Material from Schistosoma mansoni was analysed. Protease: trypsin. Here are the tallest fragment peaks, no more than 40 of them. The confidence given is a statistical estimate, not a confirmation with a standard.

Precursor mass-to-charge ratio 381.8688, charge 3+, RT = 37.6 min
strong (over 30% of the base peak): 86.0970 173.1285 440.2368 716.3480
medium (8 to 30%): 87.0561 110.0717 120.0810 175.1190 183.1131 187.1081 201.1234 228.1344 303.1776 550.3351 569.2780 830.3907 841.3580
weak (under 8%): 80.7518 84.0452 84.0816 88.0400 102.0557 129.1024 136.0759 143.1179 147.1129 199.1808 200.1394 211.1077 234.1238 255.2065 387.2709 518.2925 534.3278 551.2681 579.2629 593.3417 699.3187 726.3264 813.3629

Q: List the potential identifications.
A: SLLNFEHQR, probability 99%

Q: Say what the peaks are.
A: 175.1190 y1, 303.1776 y2, 440.2368 y3, 569.2780 y4, 716.3480 y5, 830.3907 y6, 201.1234 b2, 551.2681 y4-H2O, 699.3187 y5-NH3, 813.3629 y6-NH3, 183.1131 b2-H2O, 173.1285 a2, 200.1394 internal LN-CO, 228.1344 internal LN, 84.0452 imm(E-H2O), 86.0970 imm(L/I), 87.0561 imm(N), 102.0557 imm(E), 110.0717 imm(H), 120.0810 imm(F)

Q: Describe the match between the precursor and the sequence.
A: Computed m/z 381.8684, giving +1.1 ppm error.